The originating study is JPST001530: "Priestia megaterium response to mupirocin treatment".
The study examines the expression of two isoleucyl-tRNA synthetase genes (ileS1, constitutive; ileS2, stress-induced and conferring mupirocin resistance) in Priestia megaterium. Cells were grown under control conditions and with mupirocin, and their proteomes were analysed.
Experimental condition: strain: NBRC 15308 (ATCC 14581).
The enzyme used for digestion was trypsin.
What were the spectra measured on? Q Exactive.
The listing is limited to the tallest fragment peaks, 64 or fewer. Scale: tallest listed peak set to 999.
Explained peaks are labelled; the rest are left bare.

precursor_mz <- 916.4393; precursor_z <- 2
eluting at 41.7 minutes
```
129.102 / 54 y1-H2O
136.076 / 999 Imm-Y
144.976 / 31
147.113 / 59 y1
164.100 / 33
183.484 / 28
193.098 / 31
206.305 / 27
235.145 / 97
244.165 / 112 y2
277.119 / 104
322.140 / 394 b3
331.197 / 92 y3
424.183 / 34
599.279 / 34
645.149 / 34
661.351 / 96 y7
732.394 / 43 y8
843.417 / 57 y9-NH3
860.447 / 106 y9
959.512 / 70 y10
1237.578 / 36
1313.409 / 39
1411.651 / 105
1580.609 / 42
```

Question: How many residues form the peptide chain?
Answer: Its length is 18 residues.

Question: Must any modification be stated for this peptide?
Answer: No modification to report.

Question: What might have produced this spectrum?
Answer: TGYVSSDYVQASATASPK - 99%

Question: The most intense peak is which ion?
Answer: m/z 136.076 represents Imm-Y, namely the immonium ion of tyrosine.

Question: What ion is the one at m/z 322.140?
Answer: m/z 322.140 is labelled b3, which refers to the first 3 residues (TGY), charge 1+.

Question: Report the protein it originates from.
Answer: L,D-transpeptidase catalytic domain protein (BG04_2473, A0A0B6A6Z4), residues 226 to 243.

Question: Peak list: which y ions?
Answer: y1, y2, y3, y7, y8, y9 and y10.